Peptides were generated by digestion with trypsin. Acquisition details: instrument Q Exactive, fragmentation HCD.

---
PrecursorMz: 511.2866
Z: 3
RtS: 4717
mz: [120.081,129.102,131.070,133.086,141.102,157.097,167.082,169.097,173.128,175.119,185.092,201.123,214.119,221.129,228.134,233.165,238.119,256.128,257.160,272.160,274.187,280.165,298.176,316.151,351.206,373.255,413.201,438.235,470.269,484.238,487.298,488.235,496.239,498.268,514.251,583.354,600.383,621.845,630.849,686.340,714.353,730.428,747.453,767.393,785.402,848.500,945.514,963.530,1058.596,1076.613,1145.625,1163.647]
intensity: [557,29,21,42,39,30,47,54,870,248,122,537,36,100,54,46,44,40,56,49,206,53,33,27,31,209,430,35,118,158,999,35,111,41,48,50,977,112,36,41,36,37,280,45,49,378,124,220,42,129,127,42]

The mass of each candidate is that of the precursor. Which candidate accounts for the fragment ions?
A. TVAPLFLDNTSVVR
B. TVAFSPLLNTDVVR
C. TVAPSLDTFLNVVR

C

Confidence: 99%
Identified fragments: 487.298 = y4, 600.383 = y5, 173.128 = a2, 120.081 = Imm-F, 201.123 = b2, 413.201 = int PSLD, 848.500 = y7, 747.453 = y6, 175.119 = y1, 963.530 = y8, 373.255 = y3, 274.187 = y2, 1076.613 = y9, 1145.625 = y10-18, 945.514 = y8-18, 185.092 = int PS, 470.269 = y4-17, 621.845 = y11-18^2, 257.160 = y2-17, 169.097 = int AP, 228.134 = int LN, 280.165 = int PSL-18, 583.354 = y5-17, 272.160 = b3, 785.402 = b8, 514.251 = int PSLDT, 167.082 = int PS-18, 767.393 = b8-18, 238.119 = int APS-18, 1058.596 = y9-18, 1163.647 = y10, 256.128 = int APS, 141.102 = int AP-28, 730.428 = y6-17, 214.119 = int NV, 630.849 = y11^2, 438.235 = b5-18, 298.176 = int PSL, 351.206 = b4-18, 157.097 = int PS-28, 316.151 = int SLD